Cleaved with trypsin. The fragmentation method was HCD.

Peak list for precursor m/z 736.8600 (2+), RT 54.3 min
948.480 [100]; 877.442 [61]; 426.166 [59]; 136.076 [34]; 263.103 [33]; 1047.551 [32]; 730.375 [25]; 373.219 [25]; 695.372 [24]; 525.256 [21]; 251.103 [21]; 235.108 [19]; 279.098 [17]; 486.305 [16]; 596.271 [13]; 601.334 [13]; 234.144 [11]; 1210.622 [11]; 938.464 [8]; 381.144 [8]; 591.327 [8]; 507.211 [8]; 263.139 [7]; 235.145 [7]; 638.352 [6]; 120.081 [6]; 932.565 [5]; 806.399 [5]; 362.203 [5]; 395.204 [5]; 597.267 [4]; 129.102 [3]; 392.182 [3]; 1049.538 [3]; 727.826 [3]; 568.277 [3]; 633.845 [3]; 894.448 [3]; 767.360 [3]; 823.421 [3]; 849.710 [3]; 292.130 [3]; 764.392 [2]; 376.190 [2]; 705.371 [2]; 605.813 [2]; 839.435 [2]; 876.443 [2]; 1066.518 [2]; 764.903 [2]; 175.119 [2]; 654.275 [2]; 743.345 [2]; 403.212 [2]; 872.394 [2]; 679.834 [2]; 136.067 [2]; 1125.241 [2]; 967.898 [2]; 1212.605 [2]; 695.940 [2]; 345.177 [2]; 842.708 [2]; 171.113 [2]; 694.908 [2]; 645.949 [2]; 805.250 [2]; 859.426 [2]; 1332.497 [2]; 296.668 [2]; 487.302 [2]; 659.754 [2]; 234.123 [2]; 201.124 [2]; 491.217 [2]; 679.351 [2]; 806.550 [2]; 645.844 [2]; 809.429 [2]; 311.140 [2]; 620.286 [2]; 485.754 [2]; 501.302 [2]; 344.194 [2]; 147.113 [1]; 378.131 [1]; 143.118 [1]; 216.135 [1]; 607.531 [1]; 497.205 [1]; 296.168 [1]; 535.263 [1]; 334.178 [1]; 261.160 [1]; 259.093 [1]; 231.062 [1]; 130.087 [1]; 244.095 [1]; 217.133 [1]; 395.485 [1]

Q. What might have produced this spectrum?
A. DFYVAFQ(+0.98)DLPTR
P(correct): 99%

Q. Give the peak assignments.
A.
ion	m/z
Imm-F	120.081
Imm-Y	136.076
internal-VA-CO	143.118
internal-VA	171.113
y1	175.119
a2	235.108
internal-YV-CO	235.145
b2	263.103
internal-YV	263.139
internal-FY	311.140
internal-YVA	334.178
y3	373.219
b3	426.166
y4	486.305
a5	568.277
b5	596.271
y5	601.334
y10^2	605.813
y11^2	679.351
y6	730.375
b6	743.345
y7-H2O	859.426
b7	872.394
y7	877.442
y8	948.480
y9	1047.551
y10	1210.622

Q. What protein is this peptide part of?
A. DNA replication licensing factor MCM6 (MCM6, Q14566), residues 109 to 120.

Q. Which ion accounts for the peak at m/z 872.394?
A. The ion at m/z 872.394 is b7, corresponding to the first 7 residues (DFYVAFQ), charge 1+.

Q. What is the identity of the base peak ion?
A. m/z 948.480 represents y8, namely the last 8 residues (AFQDLPTR), charge 1+.